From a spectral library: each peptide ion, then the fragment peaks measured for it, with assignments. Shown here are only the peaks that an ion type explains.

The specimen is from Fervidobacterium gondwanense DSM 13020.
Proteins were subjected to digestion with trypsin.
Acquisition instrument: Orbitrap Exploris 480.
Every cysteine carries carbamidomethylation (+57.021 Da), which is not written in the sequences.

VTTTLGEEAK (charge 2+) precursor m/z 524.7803
m/z 173.129: 97 (a2)
m/z 201.123: 44 (b2)
m/z 218.150: 29 (y2)
m/z 533.256: 75 (y5)
m/z 646.343: 68 (y6)
m/z 747.399: 47 (y7)
m/z 848.435: 100 (y8)
m/z 949.485: 32 (y9)
Probability: 0.99